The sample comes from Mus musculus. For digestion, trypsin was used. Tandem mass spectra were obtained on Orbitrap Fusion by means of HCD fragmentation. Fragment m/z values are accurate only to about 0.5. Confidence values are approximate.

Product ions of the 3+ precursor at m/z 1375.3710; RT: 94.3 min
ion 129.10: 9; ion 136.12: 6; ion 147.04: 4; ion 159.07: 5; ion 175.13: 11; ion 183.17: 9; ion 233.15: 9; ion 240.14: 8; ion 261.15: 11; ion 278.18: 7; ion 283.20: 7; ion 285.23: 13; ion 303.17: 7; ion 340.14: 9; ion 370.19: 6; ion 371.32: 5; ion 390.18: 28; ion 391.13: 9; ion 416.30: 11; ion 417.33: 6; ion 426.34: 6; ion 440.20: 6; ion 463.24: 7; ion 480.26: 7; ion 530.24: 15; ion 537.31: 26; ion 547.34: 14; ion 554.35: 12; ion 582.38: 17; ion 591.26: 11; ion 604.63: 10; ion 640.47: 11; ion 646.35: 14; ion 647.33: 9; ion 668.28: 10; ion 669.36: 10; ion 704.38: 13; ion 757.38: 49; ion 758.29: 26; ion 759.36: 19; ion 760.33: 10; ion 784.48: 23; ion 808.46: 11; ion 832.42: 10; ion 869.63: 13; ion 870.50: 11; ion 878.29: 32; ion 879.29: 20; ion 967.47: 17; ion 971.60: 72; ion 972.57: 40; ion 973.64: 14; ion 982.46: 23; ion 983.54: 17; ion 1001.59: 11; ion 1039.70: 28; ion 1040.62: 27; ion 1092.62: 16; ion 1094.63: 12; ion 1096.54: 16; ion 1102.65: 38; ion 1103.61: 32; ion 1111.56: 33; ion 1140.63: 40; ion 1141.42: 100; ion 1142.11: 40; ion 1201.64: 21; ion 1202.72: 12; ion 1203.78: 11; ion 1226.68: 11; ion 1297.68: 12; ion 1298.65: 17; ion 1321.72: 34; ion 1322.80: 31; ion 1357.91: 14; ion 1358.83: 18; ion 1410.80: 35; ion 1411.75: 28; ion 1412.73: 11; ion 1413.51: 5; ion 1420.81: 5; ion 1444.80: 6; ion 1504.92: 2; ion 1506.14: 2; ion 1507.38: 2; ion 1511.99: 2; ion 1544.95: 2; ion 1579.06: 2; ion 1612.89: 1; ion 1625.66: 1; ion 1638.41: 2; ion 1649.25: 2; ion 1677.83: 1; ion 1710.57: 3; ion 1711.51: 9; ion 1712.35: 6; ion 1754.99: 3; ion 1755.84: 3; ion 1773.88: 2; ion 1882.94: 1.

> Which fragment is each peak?
175.13: y1 +R
303.17: y2 +Q
416.30: y3 +L
547.34: y4 +M
646.35: y5 +V
971.60: y8 +PDI
1102.65: y9 +M
1201.64: y10 +V
1544.95: y13 +TNQ
1754.99: y15 +PL
878.29: y15(2+)
1357.91: y23(2+)
285.23: b2 +RQ
582.38: b5 +PSI
669.36: b6 +S
784.48: b7 +D
1226.68: b11
1297.68: b12 +A
1410.80: b13 +L
530.24: y4-NH3
129.10: a1
136.12: immonium Y
972.57: y8 M+1
1103.61: y9 M+1
1202.72: y10 M+1
1411.75: b13 M+1
1755.84: y15 M+1

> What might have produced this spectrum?
RQPSISDQQVSALPYSDQIQQPLTNQVMPDIVMLQR (secure, 99%)

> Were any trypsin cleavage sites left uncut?
1 skipped, after R1.